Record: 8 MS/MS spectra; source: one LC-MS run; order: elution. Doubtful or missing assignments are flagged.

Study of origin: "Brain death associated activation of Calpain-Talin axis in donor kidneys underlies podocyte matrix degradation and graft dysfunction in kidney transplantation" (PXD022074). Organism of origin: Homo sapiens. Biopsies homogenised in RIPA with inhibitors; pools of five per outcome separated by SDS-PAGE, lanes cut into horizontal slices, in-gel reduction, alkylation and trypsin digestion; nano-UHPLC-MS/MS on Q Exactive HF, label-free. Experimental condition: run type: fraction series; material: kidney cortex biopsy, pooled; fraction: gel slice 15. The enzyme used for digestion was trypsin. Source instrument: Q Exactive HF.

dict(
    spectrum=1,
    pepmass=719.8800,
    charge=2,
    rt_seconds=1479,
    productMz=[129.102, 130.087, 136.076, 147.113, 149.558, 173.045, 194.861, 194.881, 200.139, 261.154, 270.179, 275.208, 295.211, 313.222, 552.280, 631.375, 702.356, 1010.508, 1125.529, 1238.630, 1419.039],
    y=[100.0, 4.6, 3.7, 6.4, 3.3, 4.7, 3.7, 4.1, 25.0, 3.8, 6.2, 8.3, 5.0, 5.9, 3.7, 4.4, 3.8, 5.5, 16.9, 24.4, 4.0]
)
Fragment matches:
- 129.102: y1-H2O
- 130.087: y1-NH3
- 147.113: y1
- 200.139: b2
- 275.208: y2
- 295.211: b3-H2O
- 313.222: b3
- 1010.508: y9
- 1125.529: y10
- 1238.630: y11
What it could be:
  AKLDSSETTMVKK with an M+1 precursor - 90%
PTMs: none; Cleavages seen: 5 of 12; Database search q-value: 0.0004; Species: Homo sapiens

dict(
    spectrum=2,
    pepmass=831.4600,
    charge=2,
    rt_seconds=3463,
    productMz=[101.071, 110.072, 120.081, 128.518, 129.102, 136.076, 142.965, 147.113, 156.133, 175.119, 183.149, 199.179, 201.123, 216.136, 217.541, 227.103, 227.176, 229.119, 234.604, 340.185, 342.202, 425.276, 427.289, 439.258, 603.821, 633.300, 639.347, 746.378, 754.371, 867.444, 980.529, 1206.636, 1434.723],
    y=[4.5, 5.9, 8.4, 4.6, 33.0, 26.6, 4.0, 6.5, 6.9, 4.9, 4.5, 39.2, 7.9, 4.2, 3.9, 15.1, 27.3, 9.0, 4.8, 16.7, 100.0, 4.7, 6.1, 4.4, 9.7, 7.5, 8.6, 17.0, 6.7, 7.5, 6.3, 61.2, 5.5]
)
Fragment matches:
- 129.102: y1-H2O
- 136.076: imm(Y)
- 147.113: y1
- 199.179: a2
- 201.123: internal LD-CO
- 216.136: internal SK
- 227.103: internal PE
- 227.176: b2
- 229.119: internal LD
- 340.185: internal LPE
- 342.202: b3
- 439.258: internal LDLP
- 603.821: y10^2
- 639.347: y5
- 754.371: y6
- 867.444: y7
- 980.529: y8
- 1206.636: y10
What it could be:
  ILDLPELIDNSKYK with an M+1 precursor - 99%
PTMs: none; Cleavages seen: 8 of 13; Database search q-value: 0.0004; Species: Homo sapiens

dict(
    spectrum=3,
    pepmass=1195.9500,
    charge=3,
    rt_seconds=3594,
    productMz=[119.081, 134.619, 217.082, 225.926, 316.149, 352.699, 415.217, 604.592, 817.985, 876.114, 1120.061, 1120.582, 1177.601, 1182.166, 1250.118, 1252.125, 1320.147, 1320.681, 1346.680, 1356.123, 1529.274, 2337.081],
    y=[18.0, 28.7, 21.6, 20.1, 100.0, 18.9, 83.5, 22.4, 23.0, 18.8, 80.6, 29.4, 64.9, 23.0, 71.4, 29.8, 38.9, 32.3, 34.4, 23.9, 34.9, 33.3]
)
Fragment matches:
- 217.082: b2
- 316.149: b3
- 415.217: b4
- 1120.061: b21^2
- 1250.118: b23^2
- 1320.147: y24^2
- 1346.680: y12
- 1529.274: y28^2
What it could be:
  SEVVILFSAHSLPMSVVNRGDPYPQEVSATVQK with an M+1 precursor - 60%
  anything else - 40%

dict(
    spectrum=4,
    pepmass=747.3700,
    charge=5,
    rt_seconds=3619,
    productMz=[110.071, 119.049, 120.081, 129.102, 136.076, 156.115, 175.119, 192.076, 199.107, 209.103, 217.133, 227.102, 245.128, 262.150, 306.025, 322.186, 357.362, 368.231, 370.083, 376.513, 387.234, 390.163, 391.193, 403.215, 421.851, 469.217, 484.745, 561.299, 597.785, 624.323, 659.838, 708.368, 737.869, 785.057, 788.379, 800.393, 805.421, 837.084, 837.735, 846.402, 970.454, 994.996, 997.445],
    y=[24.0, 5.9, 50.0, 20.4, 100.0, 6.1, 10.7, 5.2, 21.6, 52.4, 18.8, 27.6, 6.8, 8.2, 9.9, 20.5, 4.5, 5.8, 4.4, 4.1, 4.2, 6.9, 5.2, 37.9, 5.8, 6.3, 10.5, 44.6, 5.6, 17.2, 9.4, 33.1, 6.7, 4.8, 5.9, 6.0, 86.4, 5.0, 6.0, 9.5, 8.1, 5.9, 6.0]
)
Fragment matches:
- 110.071: imm(H)
- 120.081: imm(F)
- 136.076: imm(Y)
- 175.119: y1
- 199.107: internal PE-CO
- 209.103: b2
- 227.102: internal PE
- 245.128: y2-NH3
- 262.150: y2
- 322.186: b3
- 390.163: internal PEY
- 391.193: y3
- 403.215: y7^2
- 469.217: b4
- 484.745: y8^2
- 561.299: y5
- 597.785: y10^2
- 624.323: b11^2
- 659.838: b12^2
- 708.368: y6
- 805.421: y7
What it could be:
  AHLM[Oxidation]VQPLGFHAPDC[Carbamidomethyl]GKEGFVDLPEYPFGLESR with an M+3 precursor - 90%
PTMs: oxidation on M4 and carbamidomethylation on C15; Cleavages seen: 13 of 32; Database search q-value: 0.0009; Species: Homo sapiens

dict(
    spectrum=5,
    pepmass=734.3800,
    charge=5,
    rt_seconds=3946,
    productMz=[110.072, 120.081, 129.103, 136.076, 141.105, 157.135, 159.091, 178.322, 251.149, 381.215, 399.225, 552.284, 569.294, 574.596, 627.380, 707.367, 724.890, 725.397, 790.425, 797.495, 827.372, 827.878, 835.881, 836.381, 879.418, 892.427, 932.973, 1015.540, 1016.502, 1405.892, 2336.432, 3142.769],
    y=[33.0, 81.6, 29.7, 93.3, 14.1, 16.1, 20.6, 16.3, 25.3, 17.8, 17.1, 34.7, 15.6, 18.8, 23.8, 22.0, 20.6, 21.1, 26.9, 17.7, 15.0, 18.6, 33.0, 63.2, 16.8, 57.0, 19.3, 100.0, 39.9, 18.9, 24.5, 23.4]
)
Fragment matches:
- 110.072: imm(H)
- 136.076: imm(Y)
- 159.091: imm(W)
- 251.149: b2
- 399.225: internal PSLT
- 707.367: y14^2
- 790.425: y7
- 827.372: b13-NH3^2
- 827.878: b13-NH3^2 isotope
- 835.881: b13^2
- 836.381: b13^2 isotope
- 892.427: b14^2
- 1015.540: y10
What it could be:
  HLDLKEDYNQWNNLIEGIGPSLTPGAPHHLSSL with an M+2 precursor - 60%
  anything else - 40%

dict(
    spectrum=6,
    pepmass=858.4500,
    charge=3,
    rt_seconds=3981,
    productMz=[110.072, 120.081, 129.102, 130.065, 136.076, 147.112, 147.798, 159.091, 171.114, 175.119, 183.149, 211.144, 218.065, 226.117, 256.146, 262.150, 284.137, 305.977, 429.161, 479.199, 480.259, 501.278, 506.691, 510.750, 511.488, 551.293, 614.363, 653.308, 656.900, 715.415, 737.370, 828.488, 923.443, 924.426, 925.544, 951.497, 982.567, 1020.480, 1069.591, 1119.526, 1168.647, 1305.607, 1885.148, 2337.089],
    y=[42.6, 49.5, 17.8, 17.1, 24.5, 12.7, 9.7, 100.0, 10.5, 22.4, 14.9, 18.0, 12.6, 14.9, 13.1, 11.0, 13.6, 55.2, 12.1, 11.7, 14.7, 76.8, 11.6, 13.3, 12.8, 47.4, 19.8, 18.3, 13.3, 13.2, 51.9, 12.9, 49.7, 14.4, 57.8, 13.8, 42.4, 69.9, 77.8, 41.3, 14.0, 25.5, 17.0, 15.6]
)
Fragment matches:
- 120.081: imm(F)
- 159.091: imm(W)
- 175.119: y1
- 183.149: internal PL-CO
- 211.144: internal PL
- 226.117: internal PQ
- 501.278: y4
- 614.363: y5
- 653.308: b10^2
- 715.415: y6
- 828.488: y7
- 925.544: y8
- 982.567: y9
- 1069.591: y10
- 1119.526: b9
- 1305.607: b10
What it could be:
  ELTERFEDVWVVSGPLTLPQTR with an M+1 precursor - 99%
PTMs: none; Cleavages seen: 10 of 21; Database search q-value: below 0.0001; Species: Homo sapiens

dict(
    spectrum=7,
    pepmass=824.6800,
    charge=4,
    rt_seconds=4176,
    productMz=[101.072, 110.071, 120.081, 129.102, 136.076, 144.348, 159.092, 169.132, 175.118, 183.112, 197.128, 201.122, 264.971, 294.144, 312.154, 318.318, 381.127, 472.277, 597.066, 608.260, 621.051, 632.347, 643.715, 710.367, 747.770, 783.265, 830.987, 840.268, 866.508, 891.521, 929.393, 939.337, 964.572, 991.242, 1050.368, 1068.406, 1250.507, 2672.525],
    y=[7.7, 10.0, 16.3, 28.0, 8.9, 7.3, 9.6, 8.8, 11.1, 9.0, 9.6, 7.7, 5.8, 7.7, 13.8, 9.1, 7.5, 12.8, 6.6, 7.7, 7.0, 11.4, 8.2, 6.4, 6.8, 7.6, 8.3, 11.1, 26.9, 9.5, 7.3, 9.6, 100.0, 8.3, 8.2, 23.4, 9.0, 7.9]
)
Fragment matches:
- 110.071: imm(H)
- 129.102: y1-H2O
- 136.076: imm(Y)
- 169.132: internal VP-CO
- 183.112: internal IS-H2O
- 197.128: internal VP
- 201.122: internal IS
- 381.127: b3
- 472.277: y4
- 783.265: b7
- 830.987: y16^2
- 840.268: b8
- 866.508: y17^2
- 939.337: b9
- 964.572: y19^2
- 1050.368: b10-H2O
- 1068.406: b10
- 1250.507: b12-H2O
What it could be:
  C[Carbamidomethyl]GYTGEDGVEISVPVAGAVHLATAILKNPEVK with an M+1 precursor - 90%
PTMs: carbamidomethylation on C1; Cleavages seen: 9 of 31; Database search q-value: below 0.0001; Species: Homo sapiens

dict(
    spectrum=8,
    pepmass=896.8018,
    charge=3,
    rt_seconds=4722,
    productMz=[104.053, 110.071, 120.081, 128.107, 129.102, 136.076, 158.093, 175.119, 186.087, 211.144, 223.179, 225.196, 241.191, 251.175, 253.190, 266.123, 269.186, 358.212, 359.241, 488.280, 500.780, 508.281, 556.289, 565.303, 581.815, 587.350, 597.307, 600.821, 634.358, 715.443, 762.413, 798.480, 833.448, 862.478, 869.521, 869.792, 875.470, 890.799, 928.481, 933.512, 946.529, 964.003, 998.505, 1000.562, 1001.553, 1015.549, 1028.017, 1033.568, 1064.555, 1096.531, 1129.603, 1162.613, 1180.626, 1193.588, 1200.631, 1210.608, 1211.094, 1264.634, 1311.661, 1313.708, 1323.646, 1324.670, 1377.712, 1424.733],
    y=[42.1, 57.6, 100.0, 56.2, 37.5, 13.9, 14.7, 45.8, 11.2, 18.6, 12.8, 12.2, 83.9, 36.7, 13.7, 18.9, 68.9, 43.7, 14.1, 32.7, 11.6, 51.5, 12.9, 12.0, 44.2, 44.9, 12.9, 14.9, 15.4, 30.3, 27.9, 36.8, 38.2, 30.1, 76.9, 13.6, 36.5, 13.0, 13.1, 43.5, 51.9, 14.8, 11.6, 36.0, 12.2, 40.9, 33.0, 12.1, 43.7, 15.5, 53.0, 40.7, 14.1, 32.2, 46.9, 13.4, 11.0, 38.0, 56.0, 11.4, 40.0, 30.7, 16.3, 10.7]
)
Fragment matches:
- 104.053: imm(M)
- 110.071: imm(H)
- 120.081: imm(F)
- 128.107: a1
- 158.093: y1-NH3
- 175.119: y1
- 241.191: a2
- 251.175: b2-H2O
- 266.123: internal HQ
- 269.186: b2
- 359.241: y3
- 488.280: y4
- 508.281: b9-H2O^2
- 565.303: y10-CH4SO^2
- 581.815: b10-H2O^2
- 587.350: y5
- 597.307: y10^2
- 634.358: b5
- 715.443: y6
- 762.413: b6
- 798.480: y7-CH4SO
- 833.448: b7
- 862.478: y7
- 869.521: y8-CH4SO
- 875.470: precursor-CH4SO^3
- 890.799: precursor-H2O^3
- 928.481: y16^2
- 933.512: y8
- 946.529: b8
- 964.003: y17^2
- 1000.562: y9-CH4SO
- 1015.549: b9-H2O
- 1028.017: y18^2
- 1033.568: b9
- 1064.555: y9
- 1129.603: y10-CH4SO
- 1162.613: b10-H2O
- 1180.626: b10
- 1193.588: y10
- 1200.631: y11-CH4SO
- 1210.608: y21^2
- 1264.634: y11
- 1311.661: b11
- 1377.712: y12
- 1424.733: b12
What it could be:
  [Acetyl]-LLVEHQAISFMLAEMAM[Oxidation]KVELAR - 70%
  anything else - 30%